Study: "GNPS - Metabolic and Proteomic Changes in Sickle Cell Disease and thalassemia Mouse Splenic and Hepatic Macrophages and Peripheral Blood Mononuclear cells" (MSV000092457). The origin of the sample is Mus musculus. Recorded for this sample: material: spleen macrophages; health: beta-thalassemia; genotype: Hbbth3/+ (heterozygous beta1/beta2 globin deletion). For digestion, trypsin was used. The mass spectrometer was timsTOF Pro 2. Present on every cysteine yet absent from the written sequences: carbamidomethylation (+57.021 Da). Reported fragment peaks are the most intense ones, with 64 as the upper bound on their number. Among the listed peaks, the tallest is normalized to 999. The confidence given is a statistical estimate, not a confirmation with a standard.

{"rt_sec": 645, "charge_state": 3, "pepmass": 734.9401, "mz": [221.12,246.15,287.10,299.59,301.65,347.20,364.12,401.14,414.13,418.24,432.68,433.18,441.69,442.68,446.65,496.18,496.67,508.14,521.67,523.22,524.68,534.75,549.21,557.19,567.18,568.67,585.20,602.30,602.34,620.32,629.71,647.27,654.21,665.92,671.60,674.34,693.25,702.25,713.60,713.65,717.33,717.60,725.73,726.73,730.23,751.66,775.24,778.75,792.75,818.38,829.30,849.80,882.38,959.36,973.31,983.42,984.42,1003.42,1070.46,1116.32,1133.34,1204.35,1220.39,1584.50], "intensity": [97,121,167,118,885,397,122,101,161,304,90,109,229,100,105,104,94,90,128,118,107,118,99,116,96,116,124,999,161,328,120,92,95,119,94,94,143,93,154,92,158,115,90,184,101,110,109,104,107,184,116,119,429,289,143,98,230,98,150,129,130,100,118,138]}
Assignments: 246.15 -> y2 +AR | 347.20 -> y3 +T | 418.24 -> y4 +A | 620.32 -> y5 +W[Oxidation] | 882.38 -> y7 +M[Oxidation]D | 441.69 -> y7++ | 983.42 -> y8 +T | 1070.46 -> y9 +S | 287.10 -> b3 +DGN | 973.31 -> b8 | 1133.34 -> b9 +C | 567.18 -> b9++ | 1220.39 -> b10 +S | 602.30 -> y5-H2O | 301.65 -> y5-H2O++ | 717.33 -> y6-H2O | 818.38 -> y7-CH4SO | 432.68 -> y7-H2O++ | 433.18 -> y7-NH3++ | 414.13 -> b7-H2O++ | 1116.32 -> b9-NH3 | 725.73 -> b12-H2O++ | 713.60 -> p-CH4SO+++ | 364.12 -> internal-TM[Oxidation]D
Candidate: DGNTCHCQCSTM[Oxidation]DW[Oxidation]ATAR [90%]
Calculated monoisotopic mass: 2201.7983 Da
Share of listed intensity explained: 55%
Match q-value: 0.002
Protein: Resistin-like gamma (Retnlg, Q8K426)
Order not shown by the fragments: D1-N3, T4-Q8, M12-D13, A17-R18